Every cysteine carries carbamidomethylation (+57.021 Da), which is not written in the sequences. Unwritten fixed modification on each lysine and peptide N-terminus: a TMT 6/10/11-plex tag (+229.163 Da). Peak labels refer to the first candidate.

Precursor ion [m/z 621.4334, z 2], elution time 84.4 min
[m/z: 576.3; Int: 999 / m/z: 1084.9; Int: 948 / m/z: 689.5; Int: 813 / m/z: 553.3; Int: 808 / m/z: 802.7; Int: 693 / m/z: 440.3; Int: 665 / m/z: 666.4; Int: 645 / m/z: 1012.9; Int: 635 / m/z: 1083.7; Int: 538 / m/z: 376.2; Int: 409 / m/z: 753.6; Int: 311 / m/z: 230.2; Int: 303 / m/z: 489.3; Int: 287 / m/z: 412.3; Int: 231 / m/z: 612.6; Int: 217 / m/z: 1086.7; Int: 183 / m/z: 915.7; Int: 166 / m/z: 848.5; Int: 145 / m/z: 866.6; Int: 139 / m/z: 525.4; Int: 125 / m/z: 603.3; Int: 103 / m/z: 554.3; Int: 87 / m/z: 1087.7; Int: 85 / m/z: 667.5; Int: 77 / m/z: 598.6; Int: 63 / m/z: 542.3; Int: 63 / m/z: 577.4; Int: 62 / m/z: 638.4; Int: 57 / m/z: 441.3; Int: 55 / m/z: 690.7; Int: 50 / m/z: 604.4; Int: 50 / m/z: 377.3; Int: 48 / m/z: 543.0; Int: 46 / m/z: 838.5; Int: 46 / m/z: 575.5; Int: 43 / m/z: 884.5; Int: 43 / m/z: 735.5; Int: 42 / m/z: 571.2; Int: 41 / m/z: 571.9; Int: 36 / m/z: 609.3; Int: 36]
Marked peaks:
y3 576.3
y4 689.5
b3 553.3
y5 802.7
b2 440.3
b4 666.4
y1 376.2
b5 753.6
y2 489.3
a2 412.3
precursor-H2O^2 612.6
y6 915.7
b6-H2O 848.5
b6 866.6
a3 525.4
b3 13C 554.3
b4 13C 667.5
y3 13C 577.4
a4 638.4
b2 13C 441.3
y1 13C 377.3
a6 838.5
b5-H2O 735.5
Interpretation: PILISLK (confident)
Formula: C54[13C]8H110N10[15N]2O13; Theoretical neutral mass: 1240.8524 Da; Error: -0.2 ppm; Bond coverage: 6 of 6; Measured neutral mass: 1240.852 Da; Order not fixed by the main ion series: none

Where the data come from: This sample is of Homo sapiens origin. Recorded for this sample: material: bronchoalveolar lavage fluid supernatant; mixed groups: active TB pretreatment and end of treatment in one TMT set; extract: albumin and IgG depleted, C18 StageTip fractionated peptides; fraction: fraction 10. Peptides were generated by digestion with trypsin. Spectra were recorded on Orbitrap Fusion Lumos using CID fragmentation. The fragment scans are low resolution (about ±0.5 m/z).